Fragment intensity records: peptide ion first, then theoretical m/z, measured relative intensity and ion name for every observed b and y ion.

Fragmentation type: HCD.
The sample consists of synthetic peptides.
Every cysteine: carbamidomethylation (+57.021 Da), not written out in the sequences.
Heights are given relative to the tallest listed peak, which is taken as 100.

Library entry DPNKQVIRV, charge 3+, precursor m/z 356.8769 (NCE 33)
118.086 : 4 "y1", 213.087 : 3 "b2", 274.187 : 29 "y2", 327.130 : 2 "b3", 371.750 : 3 "y6++"
387.271 : 100 "y3", 428.772 : 4 "y7++", 455.225 : 3 "b4", 477.298 : 2 "y8++", 486.340 : 49 "y4"
583.283 : 6 "b5", 614.398 : 29 "y5", 742.493 : 6 "y6", 856.536 : 5 "y7"

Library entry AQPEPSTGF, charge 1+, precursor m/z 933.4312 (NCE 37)
166.086 : 21 "y1", 200.103 : 35 "b2", 223.108 : 30 "y2", 297.156 : 4 "b3", 324.155 : 42 "y3"
411.187 : 22 "y4", 426.198 : 2 "b4", 508.240 : 100 "y5", 637.283 : 2 "y6", 734.336 : 5 "y7"

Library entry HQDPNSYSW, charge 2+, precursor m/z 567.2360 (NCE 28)
205.097 : 74 "y1", 266.125 : 9 "b2", 292.129 : 100 "y2", 296.627 : 2 "b5++", 340.143 : 7 "b6++"
381.152 : 23 "b3", 455.193 : 3 "y3", 465.191 : 9 "b8++", 542.225 : 1 "y4", 592.247 : 16 "b5"
679.279 : 36 "b6", 753.320 : 1 "y6", 842.343 : 60 "b7", 929.375 : 59 "b8"

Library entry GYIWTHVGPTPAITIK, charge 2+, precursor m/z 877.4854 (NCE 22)
147.113 : 10 "y1", 221.092 : 3 "b2", 260.197 : 7 "y2", 334.176 : 10 "b3", 361.245 : 19 "y3"
474.329 : 4 "y4", 520.255 : 6 "b4", 567.338 : 9 "y11++", 617.861 : 13 "y12++", 621.303 : 10 "b5"
640.825 : 3 "b12++", 642.419 : 11 "y6", 697.367 : 3 "b13++", 710.901 : 25 "y13++", 747.891 : 7 "b14++"
758.362 : 20 "b6", 767.443 : 9 "y14++", 804.433 : 3 "b15++", 840.519 : 22 "y8", 857.430 : 79 "b7"
897.540 : 100 "y9", 914.452 : 20 "b8", 996.609 : 22 "y10", 1112.552 : 6 "b10", 1133.668 : 21 "y11"
1234.715 : 9 "y12", 1280.642 : 4 "b12", 1393.726 : 7 "b13", 1420.795 : 3 "y13", 1494.774 : 4 "b14"
1607.858 : 3 "b15"

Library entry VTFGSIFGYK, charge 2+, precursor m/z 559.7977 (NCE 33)
147.113 : 16 "y1", 201.123 : 35 "b2", 310.176 : 8 "y2", 367.198 : 22 "y3", 405.213 : 5 "b4"
459.740 : 2 "y8++", 510.263 : 2 "y9++", 514.266 : 41 "y4", 627.350 : 9 "y5", 714.382 : 18 "y6"
771.404 : 66 "y7", 918.472 : 100 "y8", 1019.520 : 36 "y9"

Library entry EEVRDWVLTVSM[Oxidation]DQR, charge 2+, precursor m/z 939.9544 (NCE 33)
175.119 : 9 "y1", 259.092 : 6 "b2", 303.178 : 100 "y2", 418.204 : 1 "y3", 514.262 : 6 "b4"
629.289 : 12 "b5", 810.912 : 9 "y13++", 875.433 : 3 "y14++", 914.437 : 4 "b7", 965.472 : 3 "y8"
1027.521 : 3 "b8", 1128.568 : 3 "b9", 1227.637 : 1 "b10", 1250.620 : 4 "y10", 1314.669 : 1 "b11"
1576.731 : 3 "b13"

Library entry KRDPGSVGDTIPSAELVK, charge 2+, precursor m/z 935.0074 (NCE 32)
147.113 : 41 "y1", 246.181 : 49 "y2", 285.203 : 15 "b2", 359.265 : 39 "y3", 400.230 : 99 "b3"
456.730 : 4 "b9++", 488.308 : 18 "y4", 507.254 : 5 "b10++", 559.345 : 9 "y5", 563.796 : 13 "b11++"
612.323 : 6 "b12++", 646.377 : 3 "y6", 655.839 : 6 "b13++", 691.357 : 16 "b14++", 740.405 : 10 "b7"
743.430 : 100 "y7", 755.878 : 99 "b15++", 797.426 : 8 "b8", 812.420 : 76 "b16++", 856.514 : 6 "y8"
861.955 : 61 "b17++", 870.960 : 15 "y17++", 912.453 : 66 "b9", 957.562 : 24 "y9", 1013.501 : 17 "b10"
1126.585 : 100 "b11", 1129.610 : 7 "y11", 1223.638 : 3 "b12", 1310.670 : 5 "b13", 1381.707 : 10 "b14"
1469.785 : 30 "y15", 1510.750 : 35 "b15", 1584.812 : 3 "y16", 1623.834 : 18 "b16", 1722.902 : 8 "b17"

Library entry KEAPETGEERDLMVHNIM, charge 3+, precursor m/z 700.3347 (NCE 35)
150.058 : 14 "y1", 258.145 : 20 "b2", 263.142 : 12 "y2", 329.182 : 46 "b3", 377.185 : 4 "y3"
514.244 : 36 "y4", 555.277 : 6 "b5", 621.784 : 12 "b11++", 629.308 : 10 "y10++", 678.326 : 18 "b12++"
743.846 : 50 "b13++", 744.353 : 46 "y6", 772.863 : 2 "y13++", 793.380 : 100 "b14++", 837.385 : 2 "y14++"
842.389 : 4 "b8", 861.909 : 16 "b15++", 885.911 : 8 "y15++", 918.931 : 4 "b16++", 921.430 : 6 "y16++"